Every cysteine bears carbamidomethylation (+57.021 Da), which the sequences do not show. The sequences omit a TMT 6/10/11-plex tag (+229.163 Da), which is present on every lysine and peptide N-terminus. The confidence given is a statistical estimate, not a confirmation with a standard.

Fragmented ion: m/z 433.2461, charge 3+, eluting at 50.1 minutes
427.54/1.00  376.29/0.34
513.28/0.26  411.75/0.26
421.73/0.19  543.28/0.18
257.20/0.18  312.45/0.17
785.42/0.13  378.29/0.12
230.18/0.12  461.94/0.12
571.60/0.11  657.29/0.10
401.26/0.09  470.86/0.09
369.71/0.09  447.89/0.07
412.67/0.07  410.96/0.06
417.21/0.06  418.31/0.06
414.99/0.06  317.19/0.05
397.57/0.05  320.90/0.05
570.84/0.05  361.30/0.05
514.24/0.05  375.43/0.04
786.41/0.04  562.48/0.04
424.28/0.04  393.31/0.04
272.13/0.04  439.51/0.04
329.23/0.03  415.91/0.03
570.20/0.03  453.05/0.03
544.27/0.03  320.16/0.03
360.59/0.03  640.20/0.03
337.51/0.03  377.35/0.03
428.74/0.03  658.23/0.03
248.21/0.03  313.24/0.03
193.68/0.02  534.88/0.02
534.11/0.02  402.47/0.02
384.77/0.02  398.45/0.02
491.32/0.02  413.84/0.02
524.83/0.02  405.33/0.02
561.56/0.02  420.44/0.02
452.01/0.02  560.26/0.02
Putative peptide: SPENQHK
Conf.: 0.98
Mods: only the fixed ones
Chemical formula: C50[13C]8H94N14[15N]2O17
Calculated mass: 1296.7192 Da
Share of listed intensity explained: 52%
Bond coverage: 5 of 6
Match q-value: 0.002
Stretches of unproven order: P2-E3
Ion assignments:
- 376.29: y1 +K
- 513.28: y2 +H
- 257.20: y2++
- 378.29: y4++ +NQ
- 491.32: y6++ +PE
- 317.19: b1 +S
- 543.28: b3 +PE
- 657.29: b4 +N
- 785.42: b5 +Q
- 461.94: b6++ +H
- 427.54: precursor-H2O+++
- 377.35: y1 13C
- 514.24: y2 13C
- 544.27: b3 13C
- 658.23: b4 13C
- 786.41: b5 13C

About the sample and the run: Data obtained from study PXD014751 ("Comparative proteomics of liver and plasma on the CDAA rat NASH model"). Sampled organism(s): Rattus norvegicus. The sample: strain: Han Wistar (RjHan:WI); time: 12 weeks on diet; diet: CDAA and CSAA animals mixed in one TMT plex. Cleaved with trypsin. Spectra from Orbitrap Fusion Lumos, fragmentation method CID. Fragment tolerance: 0.5 m/z.